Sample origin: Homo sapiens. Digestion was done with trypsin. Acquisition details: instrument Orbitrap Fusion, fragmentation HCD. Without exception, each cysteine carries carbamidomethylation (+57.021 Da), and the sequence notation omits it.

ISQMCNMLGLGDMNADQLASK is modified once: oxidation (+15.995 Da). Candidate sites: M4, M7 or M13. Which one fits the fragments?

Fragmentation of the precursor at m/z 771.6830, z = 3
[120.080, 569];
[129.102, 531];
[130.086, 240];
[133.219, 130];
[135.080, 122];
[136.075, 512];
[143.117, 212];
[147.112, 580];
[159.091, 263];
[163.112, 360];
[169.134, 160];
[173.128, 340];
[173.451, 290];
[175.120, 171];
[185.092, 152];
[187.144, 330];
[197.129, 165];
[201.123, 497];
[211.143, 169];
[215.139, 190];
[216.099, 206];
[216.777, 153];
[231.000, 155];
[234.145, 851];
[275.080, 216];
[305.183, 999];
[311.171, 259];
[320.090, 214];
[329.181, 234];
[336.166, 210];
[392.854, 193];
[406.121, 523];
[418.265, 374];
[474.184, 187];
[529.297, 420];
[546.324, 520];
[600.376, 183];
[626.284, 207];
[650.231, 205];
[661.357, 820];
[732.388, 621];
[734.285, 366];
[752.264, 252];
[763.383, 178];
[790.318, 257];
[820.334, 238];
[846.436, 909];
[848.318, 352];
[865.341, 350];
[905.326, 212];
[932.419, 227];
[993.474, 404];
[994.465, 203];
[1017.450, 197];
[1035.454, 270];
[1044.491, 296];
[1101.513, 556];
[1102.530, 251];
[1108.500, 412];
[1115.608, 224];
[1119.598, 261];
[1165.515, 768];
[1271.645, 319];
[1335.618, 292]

Modification at M13 explains y9 at 993.474, y10 at 1108.500 and y11 at 1165.515; modification at M7 does not. ion(s): y9 at 993.474, y10 at 1108.500 and y11 at 1165.515 | fits: M13 | does not fit: M4. M13 is the site: ISQMCNMLGLGDM[+15.9949]NADQLASK.

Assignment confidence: 0.99
Fragment ions: 129.102 y1-H2O, 130.086 y1-NH3, 147.112 y1, 173.128 a2, 201.123 b2, 216.099 SQ internal, 234.145 y2, 275.080 CN internal, 305.183 y3, 311.171 b3-H2O, 320.090 GDM[+15.9949] internal, 329.181 b3, 406.121 MCN internal, 418.265 y4, 529.297 y5-NH3, 546.324 y5, 661.357 y6, 732.388 y7, 734.285 b6, 846.436 y8, 848.318 b7-NH3, 865.341 b7, 993.474 y9, 1035.454 b9, 1044.491 y10-CH4SO, 1101.513 y11-CH4SO, 1108.500 y10, 1165.515 y11, 1335.618 y13